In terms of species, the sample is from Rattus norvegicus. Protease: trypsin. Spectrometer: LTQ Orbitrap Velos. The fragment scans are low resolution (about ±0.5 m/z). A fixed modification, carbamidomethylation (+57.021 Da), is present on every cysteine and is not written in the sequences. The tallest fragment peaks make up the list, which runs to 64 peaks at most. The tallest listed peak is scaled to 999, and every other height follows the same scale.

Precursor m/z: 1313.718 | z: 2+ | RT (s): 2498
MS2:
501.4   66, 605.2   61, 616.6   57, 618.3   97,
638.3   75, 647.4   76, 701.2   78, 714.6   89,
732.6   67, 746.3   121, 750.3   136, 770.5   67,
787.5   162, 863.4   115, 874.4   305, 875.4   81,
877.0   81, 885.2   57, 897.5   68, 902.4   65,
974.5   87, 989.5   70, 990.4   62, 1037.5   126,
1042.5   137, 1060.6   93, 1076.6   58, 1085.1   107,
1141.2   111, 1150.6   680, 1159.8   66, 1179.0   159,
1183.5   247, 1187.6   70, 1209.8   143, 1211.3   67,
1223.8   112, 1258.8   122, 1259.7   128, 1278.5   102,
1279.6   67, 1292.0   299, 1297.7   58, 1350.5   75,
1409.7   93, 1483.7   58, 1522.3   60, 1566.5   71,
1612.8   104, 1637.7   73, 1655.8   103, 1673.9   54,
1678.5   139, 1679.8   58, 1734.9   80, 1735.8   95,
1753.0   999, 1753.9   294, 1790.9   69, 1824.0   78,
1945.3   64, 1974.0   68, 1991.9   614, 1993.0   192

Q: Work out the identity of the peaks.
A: y4 501.4, y8 902.4, y9 +S 989.5, y10 +A 1060.6, y11 +V 1159.8, y12 +V 1258.8, y16 1655.8, y17 +P 1753.0, y17++ 877.0, y18 +A 1824.0, y20 +PA 1991.9, y23++ +PPL 1150.6, y24++ +G 1179.0, y26++ +AQ 1278.5, b10 874.4, y10-H2O 1042.5, y17-H2O 1734.9, y17-NH3 1735.8, y20-H2O 1974.0, y23-H2O++ 1141.2, b7-NH3 618.3, b15-H2O 1350.5, b10 isotope 875.4, y17 isotope 1753.9, y20 isotope 1993.0

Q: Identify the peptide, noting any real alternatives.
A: AAQGPPLPAAPPNADVVASTQTALLQK, probability 0.99

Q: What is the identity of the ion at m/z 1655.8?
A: The peak at m/z 1655.8 is assigned to y16, which represents the last 16 residues (PNADVVASTQTALLQK), charge 1+.

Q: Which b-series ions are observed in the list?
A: b10.

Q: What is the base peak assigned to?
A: The peak at m/z 1753.0 belongs to y17, i.e. the last 17 residues (PPNADVVASTQTALLQK), charge 1+.

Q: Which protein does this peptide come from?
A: Mammary tumor virus receptor 2, isoform CRA_a (Znrd2, A6HZ96), residues 134 to 160.